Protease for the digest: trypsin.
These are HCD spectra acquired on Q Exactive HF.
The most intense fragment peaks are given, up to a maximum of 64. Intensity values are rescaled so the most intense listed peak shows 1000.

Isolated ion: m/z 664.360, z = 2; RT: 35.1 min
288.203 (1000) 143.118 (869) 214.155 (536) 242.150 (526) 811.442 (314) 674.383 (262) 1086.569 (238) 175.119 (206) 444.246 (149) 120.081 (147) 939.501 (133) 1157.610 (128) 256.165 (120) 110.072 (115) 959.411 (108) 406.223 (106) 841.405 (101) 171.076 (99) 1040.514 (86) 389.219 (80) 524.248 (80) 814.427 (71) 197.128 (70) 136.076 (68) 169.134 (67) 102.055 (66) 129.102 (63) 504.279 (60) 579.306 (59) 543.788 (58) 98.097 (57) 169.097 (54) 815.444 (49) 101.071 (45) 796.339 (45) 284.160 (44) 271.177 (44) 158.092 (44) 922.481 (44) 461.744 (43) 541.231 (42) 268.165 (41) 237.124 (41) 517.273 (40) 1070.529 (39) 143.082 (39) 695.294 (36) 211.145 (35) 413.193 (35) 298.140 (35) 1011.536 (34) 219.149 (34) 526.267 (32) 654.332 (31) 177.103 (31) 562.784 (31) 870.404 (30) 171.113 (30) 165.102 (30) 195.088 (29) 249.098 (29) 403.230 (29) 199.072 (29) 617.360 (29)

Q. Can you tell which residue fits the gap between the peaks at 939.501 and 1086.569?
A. Observed difference: 147.068. Matching residue: phenylalanine (F). Residue mass: 147.068.

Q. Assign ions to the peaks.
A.
Imm-Q 101.07
Imm-H 110.07
Imm-F 120.08
a1 143.12
y1-NH3 158.09
b1 171.11
y1 175.12
int HG 195.09
a2 214.16
b2 242.15
y2-NH3 271.18
y2 288.20
b3 389.22
y3 403.23
y7++ 406.22
int FQH 413.19
y8-NH3++ 461.74
y4 504.28
b4 517.27
y9++ 543.79
y10++ 579.31
y5 617.36
b5 654.33
y6 674.38
y7 811.44
y8-NH3 922.48
y8 939.50
b9 1040.51
y9 1086.57
y10 1157.61

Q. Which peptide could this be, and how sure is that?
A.
- [Carbamidomethyl]-IAFQHGITDLR (confidence 85%)
- something unlisted (confidence 15%)

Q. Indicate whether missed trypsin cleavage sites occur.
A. Zero.

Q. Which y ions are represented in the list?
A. y1, y2, y3, y4, y5, y6, y7, y8, y9 and y10.

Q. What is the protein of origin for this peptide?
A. Myosin-binding protein C, cardiac-type (A0A8D1JYK6), residues 404 to 414 (other genes whose proteins hold it: 26).